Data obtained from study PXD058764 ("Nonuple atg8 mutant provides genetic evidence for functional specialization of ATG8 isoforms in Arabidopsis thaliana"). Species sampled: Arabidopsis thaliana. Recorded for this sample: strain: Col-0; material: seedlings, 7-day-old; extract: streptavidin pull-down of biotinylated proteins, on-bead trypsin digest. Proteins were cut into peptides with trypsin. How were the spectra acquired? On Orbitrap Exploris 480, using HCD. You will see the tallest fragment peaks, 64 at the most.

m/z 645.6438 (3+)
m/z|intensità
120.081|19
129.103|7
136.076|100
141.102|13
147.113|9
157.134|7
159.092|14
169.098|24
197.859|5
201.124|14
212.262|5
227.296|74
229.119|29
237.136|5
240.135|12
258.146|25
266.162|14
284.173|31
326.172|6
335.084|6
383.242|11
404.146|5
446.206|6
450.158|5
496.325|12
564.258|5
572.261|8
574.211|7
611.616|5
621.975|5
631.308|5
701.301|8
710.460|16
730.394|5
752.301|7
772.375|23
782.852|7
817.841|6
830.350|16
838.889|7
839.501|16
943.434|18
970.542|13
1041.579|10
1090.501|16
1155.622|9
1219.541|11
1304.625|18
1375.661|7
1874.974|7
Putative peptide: LDYPAAC[Methylthio]NAMETLLVHK
ID confidence: 0.99
Modified residues: methylthio (MMTS) blocking on C7
Chemical formula: C84H135N21O25S3
Calculated mass: 1933.9100 Da
Error: -0.2 ppm
Bond coverage: 13 of 16
Order taken from the database: L1-D2, P4-A5, T12-L13
Ion assignments: {"129.103": "y1-H2O", "136.076": "Y immonium", "141.102": "int(PA-CO)", "147.113": "y1", "169.098": "int(PA)", "201.124": "a2", "229.119": "b2", "237.136": "int(VH)", "240.135": "int(PAA)", "266.162": "y2-H2O", "284.173": "y2", "335.084": "int(AC[Methylthio]N)", "383.242": "y3", "496.325": "y4", "574.211": "int(PAAC[Methylthio]NA)", "631.308": "b6", "710.460": "y6", "772.375": "y14++", "839.501": "y7", "970.542": "y8", "1041.579": "y9", "1155.622": "y10", "1304.625": "y11", "1375.661": "y12"}